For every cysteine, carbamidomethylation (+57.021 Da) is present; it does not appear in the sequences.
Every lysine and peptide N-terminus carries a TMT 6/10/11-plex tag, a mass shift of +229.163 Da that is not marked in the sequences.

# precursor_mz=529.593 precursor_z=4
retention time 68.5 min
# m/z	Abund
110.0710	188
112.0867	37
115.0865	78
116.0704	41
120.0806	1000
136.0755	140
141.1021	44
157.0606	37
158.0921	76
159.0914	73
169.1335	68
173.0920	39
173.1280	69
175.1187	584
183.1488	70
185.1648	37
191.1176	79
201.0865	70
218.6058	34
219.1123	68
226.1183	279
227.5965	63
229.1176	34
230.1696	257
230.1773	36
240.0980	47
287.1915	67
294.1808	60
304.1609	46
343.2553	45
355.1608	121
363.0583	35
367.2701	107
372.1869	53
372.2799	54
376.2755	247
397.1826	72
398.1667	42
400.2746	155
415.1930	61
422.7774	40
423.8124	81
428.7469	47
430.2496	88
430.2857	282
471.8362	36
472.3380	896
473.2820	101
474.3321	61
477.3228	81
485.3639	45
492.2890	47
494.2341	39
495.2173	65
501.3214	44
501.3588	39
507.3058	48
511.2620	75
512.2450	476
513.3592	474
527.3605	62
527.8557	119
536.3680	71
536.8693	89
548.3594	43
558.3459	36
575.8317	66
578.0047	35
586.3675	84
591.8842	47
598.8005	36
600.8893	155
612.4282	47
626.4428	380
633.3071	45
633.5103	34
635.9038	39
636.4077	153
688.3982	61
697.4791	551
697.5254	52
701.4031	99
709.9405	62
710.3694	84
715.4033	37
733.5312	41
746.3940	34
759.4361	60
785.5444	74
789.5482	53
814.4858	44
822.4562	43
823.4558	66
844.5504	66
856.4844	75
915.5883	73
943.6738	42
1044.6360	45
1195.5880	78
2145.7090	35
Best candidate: GLLLAFAEQPIKK
Estimated confidence: confident, 99%
Other possibilities: none
Modifications: only the fixed ones
Share of listed intensity explained: 54%
Bonds covered: 12 of 12
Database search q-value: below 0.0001
Source protein: FGGY carbohydrate kinase domain-containing protein (Fggy, A2AJL3)
Location: 32-44
Organism: Mus musculus
Residues the ladder does not order: none
Annotation: 120.0806 = imm(F) | 472.3380 = y(4)++ | 697.4791 = b(5) | 513.3592 = b(3) | 626.4428 = b(4) | 226.1183 = QP internal | 230.1696 = tag ion | 376.2755 = y(1) | 400.2746 = b(2) | 600.8893 = y(6)++ | 636.4077 = y(7)++ | 355.1608 = EQP internal | 527.8557 = y(5)-NH3++ | 367.2701 = y(2)++ | 536.8693 = y(5)++ iso1 | 423.8124 = y(3)++ | 191.1176 = AF-CO internal | 915.5883 = b(7) | 536.3680 = y(5)++ | 201.0865 = AE internal | 219.1123 = AF internal | 287.1915 = b(1) | 844.5504 = b(6) | 709.9405 = y(8)++ | 372.2799 = a(2) | 591.8842 = y(6)-H2O++ | 1044.6360 = b(8) | 485.3639 = a(3) | 943.6738 = y(4) | 733.5312 = y(2) | 173.0920 = AE-CO internal

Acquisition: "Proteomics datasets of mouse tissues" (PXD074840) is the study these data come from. The sample under study is from Mus musculus. Experimental condition: strain: C57BL/6N; sex: male and female mixed in TMT set. Protease used: trypsin. Instrument used: Orbitrap Exploris 240. Fragmentation used: HCD.